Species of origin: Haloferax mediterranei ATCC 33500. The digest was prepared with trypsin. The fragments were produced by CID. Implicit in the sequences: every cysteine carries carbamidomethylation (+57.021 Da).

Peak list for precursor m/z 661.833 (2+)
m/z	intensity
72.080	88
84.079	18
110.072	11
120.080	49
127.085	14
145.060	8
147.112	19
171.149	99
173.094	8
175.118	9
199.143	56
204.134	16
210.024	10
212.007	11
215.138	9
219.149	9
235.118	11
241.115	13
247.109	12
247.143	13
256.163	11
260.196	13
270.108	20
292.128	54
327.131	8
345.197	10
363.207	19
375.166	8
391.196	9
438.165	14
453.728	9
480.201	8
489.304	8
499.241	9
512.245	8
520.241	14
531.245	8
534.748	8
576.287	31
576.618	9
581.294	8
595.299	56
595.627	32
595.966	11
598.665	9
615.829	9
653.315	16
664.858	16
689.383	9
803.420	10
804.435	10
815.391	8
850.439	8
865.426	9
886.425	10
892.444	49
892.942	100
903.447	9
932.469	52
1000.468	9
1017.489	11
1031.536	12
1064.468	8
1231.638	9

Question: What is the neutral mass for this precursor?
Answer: The value is 1321.651 Da, the product of (m/z − 1.00728) and 2.

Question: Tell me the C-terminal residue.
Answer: That is lysine (K).

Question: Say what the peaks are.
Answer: 147.112 (y1), 260.196 (y2), 489.304 (y4), 689.383 (y6), 345.197 (y6++), 803.420 (y7), 932.469 (y8), 1031.536 (y9), 145.060 (b2), 292.128 (b3), 391.196 (b4), 520.241 (b5), 581.294 (y10-NH3++), 653.315 (p-NH3++), 72.080 (immonium V), 120.080 (immonium F)

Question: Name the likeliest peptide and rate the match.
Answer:
* SGFVENAEQTLK, 99%

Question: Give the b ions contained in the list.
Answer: b2, b3, b4 and b5.

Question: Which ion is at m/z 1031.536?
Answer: Assignment for m/z 1031.536: y9, i.e. the last 9 residues (VENAEQTLK), charge 1+.

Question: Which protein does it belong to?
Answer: Nucleotide pyrophosphatase (HFX_2137, I3R6G6), residues 174 to 185.